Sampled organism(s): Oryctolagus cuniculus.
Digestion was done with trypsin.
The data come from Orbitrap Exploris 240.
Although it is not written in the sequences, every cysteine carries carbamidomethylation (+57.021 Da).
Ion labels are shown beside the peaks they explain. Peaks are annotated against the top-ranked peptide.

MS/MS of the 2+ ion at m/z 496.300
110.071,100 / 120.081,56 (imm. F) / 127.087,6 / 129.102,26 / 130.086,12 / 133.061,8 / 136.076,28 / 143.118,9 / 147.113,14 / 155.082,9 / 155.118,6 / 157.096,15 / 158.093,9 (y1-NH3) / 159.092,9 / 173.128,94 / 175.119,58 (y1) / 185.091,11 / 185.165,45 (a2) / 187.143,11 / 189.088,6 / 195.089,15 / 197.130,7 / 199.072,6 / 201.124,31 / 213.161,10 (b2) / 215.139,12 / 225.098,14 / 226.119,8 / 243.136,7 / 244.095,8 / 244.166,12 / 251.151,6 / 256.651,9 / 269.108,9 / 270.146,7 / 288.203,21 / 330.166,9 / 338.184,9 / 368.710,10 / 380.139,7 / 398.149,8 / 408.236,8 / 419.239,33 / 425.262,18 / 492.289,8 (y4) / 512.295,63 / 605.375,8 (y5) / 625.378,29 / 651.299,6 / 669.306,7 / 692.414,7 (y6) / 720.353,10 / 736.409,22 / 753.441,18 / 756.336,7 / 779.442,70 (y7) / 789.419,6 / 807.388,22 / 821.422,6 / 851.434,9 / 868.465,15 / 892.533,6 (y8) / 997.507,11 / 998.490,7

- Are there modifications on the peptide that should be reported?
  No, none.

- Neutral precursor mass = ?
  Evaluating 2 × (m/z − 1.00728) gives 990.585 Da.

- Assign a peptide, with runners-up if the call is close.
  VISSLFLGR
Confidence: almost certain
Probable second peptide in the scan: ISIEMHGTLEDQLSHLR, 4+, precursor 495.50. Ions: b2 201.124, y2 288.203, y3 425.262, y4 512.295, y5 625.378, y6 753.441, y7 868.465, y8 997.507